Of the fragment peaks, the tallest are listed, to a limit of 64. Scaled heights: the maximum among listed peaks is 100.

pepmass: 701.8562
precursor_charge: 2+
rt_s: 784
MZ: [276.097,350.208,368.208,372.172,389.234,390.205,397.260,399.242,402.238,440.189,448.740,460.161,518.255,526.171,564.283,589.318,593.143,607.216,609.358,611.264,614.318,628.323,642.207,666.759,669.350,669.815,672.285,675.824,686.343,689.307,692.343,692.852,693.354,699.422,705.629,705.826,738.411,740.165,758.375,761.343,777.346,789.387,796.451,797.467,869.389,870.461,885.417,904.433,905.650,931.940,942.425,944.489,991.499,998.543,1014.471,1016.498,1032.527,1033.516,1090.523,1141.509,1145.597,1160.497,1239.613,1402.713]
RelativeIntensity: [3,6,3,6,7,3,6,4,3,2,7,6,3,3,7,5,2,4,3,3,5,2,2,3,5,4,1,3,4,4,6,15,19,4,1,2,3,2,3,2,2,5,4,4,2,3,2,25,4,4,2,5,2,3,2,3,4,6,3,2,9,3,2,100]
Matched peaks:
389.234,y3
589.318,y5
789.387,y7
904.433,y8
1032.527,y9
1145.597,y10
614.318,b5
885.417,b8
1014.471,b9
564.283,b10 2+
628.323,y11-H2O 2+
692.852,prec-H2O 2+
693.354,prec-NH3 2+
Peptide: EQLKDAEAELEK
Confidence: very strong
Modified residues: none | Theoretical neutral mass: 1401.6987 Da | Mass error: -0.6 ppm | Stretches of unproven order: E1-Q2, A6-E7, E11-K12

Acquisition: The material is from Nicotiana benthamiana. The study searches for host protein partners of the beet necrotic yellow vein virus silencing suppressor p14 in Nicotiana benthamiana leaves. Partners were captured by anti-Flag immunoprecipitation of transiently expressed Flag-p14 (against untagged p14) and by TurboID proximity labelling of TurboID-EYFP-p14 (against TurboID-EYFP), three biological replicates per construct, followed by LC-MS/MS. Experimental condition: material: leaf; treatment: TurboID-EYFP-p14 (bait); extract: streptavidin enrichment of biotinylated proteins; dose: 200 µM biotin; time: 40 h post-infiltration plus 6 h biotin; method: timsTOF Pro 2, DDA. Protein digestion was performed with trypsin.